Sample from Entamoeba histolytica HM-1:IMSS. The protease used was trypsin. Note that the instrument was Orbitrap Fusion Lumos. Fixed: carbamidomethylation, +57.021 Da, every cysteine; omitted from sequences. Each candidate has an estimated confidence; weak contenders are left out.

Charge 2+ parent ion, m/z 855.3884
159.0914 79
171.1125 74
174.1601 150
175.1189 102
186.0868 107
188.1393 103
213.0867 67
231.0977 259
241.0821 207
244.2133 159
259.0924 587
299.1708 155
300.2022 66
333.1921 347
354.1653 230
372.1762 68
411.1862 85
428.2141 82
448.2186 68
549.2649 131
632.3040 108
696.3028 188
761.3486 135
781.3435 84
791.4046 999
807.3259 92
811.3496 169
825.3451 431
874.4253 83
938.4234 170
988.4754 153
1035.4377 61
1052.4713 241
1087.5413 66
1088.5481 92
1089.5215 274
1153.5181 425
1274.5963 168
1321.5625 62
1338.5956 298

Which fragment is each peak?
imm. W 159.0914
int. LG 171.1125
int. GQ 186.0868
a2 231.0977
b2-H2O 241.0821
b2 259.0924
int. LGQ 299.1708
y2 333.1921
b3-H2O 354.1653
b3 372.1762
b4-H2O 411.1862
int. ELGQ 428.2141
y3 448.2186
y4 549.2649
y5-CH4SO 632.3040
y5 696.3028
y6-CH4SO 761.3486
y6-H2O 807.3259
y6 825.3451
y7-CH4SO 874.4253
y7 938.4234
y8-CH4SO 988.4754
y8-NH3 1035.4377
y8 1052.4713
y9-CH4SO 1089.5215
y9 1153.5181
y11-CH4SO 1274.5963
y11-NH3 1321.5625
y11 1338.5956

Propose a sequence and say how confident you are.
* EELGQTNIEM[+15.9949]TDWK (confident)